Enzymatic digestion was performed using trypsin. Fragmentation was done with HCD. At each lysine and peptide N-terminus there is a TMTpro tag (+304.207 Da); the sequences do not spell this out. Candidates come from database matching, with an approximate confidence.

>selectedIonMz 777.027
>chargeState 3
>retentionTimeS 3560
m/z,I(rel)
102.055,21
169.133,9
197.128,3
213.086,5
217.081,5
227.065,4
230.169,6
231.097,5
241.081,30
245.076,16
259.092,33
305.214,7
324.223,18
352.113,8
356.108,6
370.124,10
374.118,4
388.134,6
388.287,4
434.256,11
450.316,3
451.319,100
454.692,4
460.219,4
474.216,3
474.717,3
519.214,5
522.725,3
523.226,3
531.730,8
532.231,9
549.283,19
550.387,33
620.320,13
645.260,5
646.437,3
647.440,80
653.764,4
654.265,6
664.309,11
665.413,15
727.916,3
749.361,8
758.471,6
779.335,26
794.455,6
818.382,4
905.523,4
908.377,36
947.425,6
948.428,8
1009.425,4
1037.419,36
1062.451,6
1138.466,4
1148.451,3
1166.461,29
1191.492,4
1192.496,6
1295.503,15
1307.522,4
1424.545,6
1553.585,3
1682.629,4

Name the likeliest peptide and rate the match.
EDDDEEEEEEEPVK [99%]

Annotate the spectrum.
mz,ion
102.06,Imm-E
169.13,int PV-CO
197.13,int PV
217.08,int DE-CO
227.07,int DE-H2O
231.10,int EE-CO
241.08,int EE-H2O
245.08,int DE
259.09,int EE
305.21,whole tag
324.22,y3^2
356.11,int DEE-H2O
370.12,int EEE-H2O
374.12,int DEE
388.13,int EEE
434.26,b1
451.32,y1
549.28,b2
550.39,y2
647.44,y3
664.31,b3
758.47,y4-H2O
779.34,b4
905.52,y5
908.38,b5
1009.43,a6
1037.42,b6
1138.47,a7
1148.45,b7-H2O
1166.46,b7
1295.50,b8
1424.55,b9
1553.59,b10
1682.63,b11

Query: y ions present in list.
y1, y2, y3 and y5.

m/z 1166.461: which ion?
m/z 1166.461: b7, the first 7 residues (EDDDEEE), charge 1+.